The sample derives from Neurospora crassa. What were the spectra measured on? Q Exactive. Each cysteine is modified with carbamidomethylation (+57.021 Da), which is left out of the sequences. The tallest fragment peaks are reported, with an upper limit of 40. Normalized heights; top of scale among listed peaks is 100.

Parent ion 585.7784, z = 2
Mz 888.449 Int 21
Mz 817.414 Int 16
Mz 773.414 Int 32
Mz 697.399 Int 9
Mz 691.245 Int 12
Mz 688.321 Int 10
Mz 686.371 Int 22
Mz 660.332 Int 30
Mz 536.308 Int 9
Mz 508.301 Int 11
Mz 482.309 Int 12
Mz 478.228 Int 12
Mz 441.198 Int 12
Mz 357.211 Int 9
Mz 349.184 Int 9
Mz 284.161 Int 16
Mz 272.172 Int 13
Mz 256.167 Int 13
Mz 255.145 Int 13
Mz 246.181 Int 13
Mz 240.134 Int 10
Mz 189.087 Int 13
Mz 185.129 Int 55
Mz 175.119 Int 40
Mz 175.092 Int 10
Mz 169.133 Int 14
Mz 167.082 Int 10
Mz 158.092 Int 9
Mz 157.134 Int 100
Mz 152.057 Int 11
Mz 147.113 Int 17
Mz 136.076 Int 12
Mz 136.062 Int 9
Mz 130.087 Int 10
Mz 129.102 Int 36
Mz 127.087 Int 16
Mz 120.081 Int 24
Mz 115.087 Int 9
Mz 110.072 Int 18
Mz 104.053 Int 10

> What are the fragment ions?
147.11: y1 +K, 246.18: y2 +V, 185.13: b2 +AL, 256.17: b3 +A, 129.10: y1-H2O, 130.09: y1-NH3, 357.21: y3-H2O, 686.37: y6-H3PO4, 817.41: y7-H3PO4, 888.45: y8-H3PO4, 157.13: a2, 104.05: immonium M

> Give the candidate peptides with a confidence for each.
ALAMS(+79.97)LEEVK [0.99]

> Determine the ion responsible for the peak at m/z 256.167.
m/z 256.167 is assigned as b3, that is, the first 3 residues (ALA), charge 1+.